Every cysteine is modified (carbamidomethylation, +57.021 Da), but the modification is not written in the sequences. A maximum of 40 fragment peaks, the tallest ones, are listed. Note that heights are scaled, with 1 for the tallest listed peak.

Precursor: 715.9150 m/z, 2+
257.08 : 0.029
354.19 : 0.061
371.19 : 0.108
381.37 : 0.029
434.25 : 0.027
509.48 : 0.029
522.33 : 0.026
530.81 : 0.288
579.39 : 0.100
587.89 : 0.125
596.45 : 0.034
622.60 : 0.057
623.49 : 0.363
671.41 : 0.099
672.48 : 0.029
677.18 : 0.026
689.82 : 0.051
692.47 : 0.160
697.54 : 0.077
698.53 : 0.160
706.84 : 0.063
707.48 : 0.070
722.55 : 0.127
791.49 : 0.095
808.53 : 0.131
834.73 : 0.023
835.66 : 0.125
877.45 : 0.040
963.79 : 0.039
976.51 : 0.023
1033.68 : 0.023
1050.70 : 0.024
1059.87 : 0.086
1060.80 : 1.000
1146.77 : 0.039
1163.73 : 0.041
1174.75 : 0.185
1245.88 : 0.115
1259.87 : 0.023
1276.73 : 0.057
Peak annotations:
| m/z | ion |
|---|---|
| 257.08 | b3 |
| 354.19 | b4-NH3 |
| 371.19 | b4 |
| 381.37 | y3 |
| 509.48 | y4 |
| 530.81 | y9++ |
| 579.39 | b6-NH3 |
| 587.89 | y10++ |
| 596.45 | b6 |
| 623.49 | y5 |
| 692.47 | b7-NH3 |
| 722.55 | y6 |
| 791.49 | b8-NH3 |
| 808.53 | b8 |
| 835.66 | y7 |
| 963.79 | y8 |
| 1033.68 | b10-NH3 |
| 1050.70 | b10 |
| 1060.80 | y9 |
| 1146.77 | b11-NH3 |
| 1163.73 | b11 |
| 1174.75 | y10 |
| 1245.88 | y11 |
| 1259.87 | b12-NH3 |
| 1276.73 | b12 |
Interpretation: GQANPQLVNQLLK[Label:13C(6)15N(2)], confident
Mods: a heavy SILAC label on K13; Chemical formula: C56[13C]6H107N17[15N]2O19; Calculated mass: 1429.8133 Da; Error: +1.5 ppm; Intensity explained: 80%; Backbone bonds with an ion: 11 of 12; Source protein: Aspartyl/glutamyl-tRNA(Asn/Gln) amidotransferase subunit B (gatB, A6QIC7); Protein's organism: Staphylococcus aureus; Neutral mass: 1429.815 Da; Order not shown by the fragments: G1-Q2

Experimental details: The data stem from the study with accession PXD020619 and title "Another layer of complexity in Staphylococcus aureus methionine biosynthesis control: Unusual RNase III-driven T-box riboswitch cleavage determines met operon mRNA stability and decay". Sample from Staphylococcus aureus subsp. aureus str. Newman. Digestion of the proteins employed trypsin. Fragmentation mode: CID. MS2 resolution: low (0.5 m/z tolerance).